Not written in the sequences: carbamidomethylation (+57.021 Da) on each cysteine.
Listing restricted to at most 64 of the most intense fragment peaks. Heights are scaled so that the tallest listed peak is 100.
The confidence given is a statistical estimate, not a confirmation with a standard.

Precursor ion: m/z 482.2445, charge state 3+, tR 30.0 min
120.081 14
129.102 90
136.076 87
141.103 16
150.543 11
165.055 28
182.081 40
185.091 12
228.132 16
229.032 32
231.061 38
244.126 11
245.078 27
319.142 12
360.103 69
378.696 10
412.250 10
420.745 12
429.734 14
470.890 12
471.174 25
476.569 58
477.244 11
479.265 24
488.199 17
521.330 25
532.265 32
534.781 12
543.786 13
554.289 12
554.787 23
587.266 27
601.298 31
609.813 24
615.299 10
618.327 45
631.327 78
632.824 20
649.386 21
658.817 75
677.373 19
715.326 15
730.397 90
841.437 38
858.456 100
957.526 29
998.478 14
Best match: KDDEVQVVRGHY - secure, 99%
Mods: none | Molecular formula: C62H97N19O21 | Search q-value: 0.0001 | Measured neutral mass: 1443.712 Da
Labelled peaks:
Y immonium 136.076
y1 182.081
internal-VQ 228.132
internal-DD 231.061
b2 244.126
internal-DE 245.078
y2 319.142
internal-DDE 360.103
y7(2+) 429.734
b4-NH3 471.174
p-NH3(3+) 476.569
y8(2+) 479.265
b4 488.199
y4 532.265
y9-H2O(2+) 534.781
y9(2+) 543.786
b10-H2O(2+) 554.787
b5 587.266
y10(2+) 601.298
y5 631.327
y11(2+) 658.817
b6 715.326
y6 730.397
y7-NH3 841.437
y7 858.456
y8 957.526

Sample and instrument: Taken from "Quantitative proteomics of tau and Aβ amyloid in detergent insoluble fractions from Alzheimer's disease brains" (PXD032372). Organism(s): Homo sapiens. The protein sample was treated with Lys-N for digestion. Instrument: Orbitrap Eclipse (fragmentation by HCD).